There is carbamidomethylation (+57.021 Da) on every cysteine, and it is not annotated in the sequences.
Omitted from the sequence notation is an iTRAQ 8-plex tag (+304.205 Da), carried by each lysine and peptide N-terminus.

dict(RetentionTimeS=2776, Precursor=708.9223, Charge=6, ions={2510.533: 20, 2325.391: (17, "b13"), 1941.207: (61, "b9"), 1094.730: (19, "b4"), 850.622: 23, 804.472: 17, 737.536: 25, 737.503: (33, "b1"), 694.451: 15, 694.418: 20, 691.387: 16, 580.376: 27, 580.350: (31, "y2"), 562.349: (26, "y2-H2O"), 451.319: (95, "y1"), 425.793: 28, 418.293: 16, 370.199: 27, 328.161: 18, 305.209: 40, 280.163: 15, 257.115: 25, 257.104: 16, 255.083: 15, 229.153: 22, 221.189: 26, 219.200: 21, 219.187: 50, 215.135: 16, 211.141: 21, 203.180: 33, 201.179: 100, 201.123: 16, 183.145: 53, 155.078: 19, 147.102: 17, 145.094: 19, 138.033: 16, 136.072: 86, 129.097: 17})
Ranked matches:
1. KIPFLGDKEPISSLAAEYESGSPILLEK (tentative)
Neutral mass: 4247.490 Da

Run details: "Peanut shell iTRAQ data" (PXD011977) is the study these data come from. The material is from Arachis hypogaea. Conditions of this sample: run type: fraction series; material: shell; extract: high-pH reversed-phase peptide fraction; itraq channels: mixed treatment conditions. Digestion enzyme: trypsin. Data acquired on TripleTOF 5600.